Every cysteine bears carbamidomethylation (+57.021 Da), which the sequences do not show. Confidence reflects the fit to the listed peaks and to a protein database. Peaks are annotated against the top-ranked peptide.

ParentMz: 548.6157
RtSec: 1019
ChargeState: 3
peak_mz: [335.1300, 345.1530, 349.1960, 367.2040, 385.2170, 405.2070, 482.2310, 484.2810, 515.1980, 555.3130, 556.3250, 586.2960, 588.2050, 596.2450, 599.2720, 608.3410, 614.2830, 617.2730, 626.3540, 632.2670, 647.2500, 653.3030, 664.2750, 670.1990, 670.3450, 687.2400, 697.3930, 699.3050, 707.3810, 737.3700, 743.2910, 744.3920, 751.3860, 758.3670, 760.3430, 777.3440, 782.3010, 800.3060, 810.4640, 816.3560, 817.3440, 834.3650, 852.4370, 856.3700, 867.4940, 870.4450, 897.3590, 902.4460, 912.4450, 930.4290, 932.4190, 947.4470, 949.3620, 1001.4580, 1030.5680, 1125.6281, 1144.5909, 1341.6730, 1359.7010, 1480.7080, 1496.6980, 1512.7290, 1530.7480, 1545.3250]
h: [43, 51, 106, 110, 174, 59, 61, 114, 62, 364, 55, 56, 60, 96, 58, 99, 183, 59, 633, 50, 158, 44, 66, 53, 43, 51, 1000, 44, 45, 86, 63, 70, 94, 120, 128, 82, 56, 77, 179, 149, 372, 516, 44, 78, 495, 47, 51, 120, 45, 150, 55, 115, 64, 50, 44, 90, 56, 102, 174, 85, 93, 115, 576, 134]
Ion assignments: y3 +HTK at 385.2170 | y4 +V at 484.2810 | y5 +A at 555.3130 | y6 +A at 626.3540 | y7 +A at 697.3930 | y7 2+ at 349.1960 | y8 +L at 810.4640 | y9 +G at 867.4940 | y10 +Y at 1030.5680 | y11 +N at 1144.5909 | y13 +NT at 1359.7010 | y14 2+ +N at 737.3700 | y15 +G at 1530.7480 | b6 at 614.2830 | b7 +Y at 777.3440 | b8 +G at 834.3650 | b9 +L at 947.4470 | y3-H2O at 367.2040 | y6-H2O at 608.3410 | y13-H2O at 1341.6730 | y15-H2O at 1512.7290 | b5-H2O at 482.2310 | b8-H2O at 816.3560 | b8-NH3 at 817.3440 | b9-NH3 at 930.4290 | b10-NH3 at 1001.4580 | b15-NH3 at 1480.7080 | int. NYG at 335.1300 | int. YGLA at 405.2070
Leading candidate: IGNNTNYGLAAAVHTK (high)
Modified residues: none | Chemical formula: C71H114N22O23 | Mass error: -10.6 ppm | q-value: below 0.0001 | Species: Periconia digitata | Order taken from the database: N4-T5, H14-K16

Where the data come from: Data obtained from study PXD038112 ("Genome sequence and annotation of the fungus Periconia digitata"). Sample organism: Periconia digitata. Cleavage enzyme: trypsin. MS used: timsTOF Pro.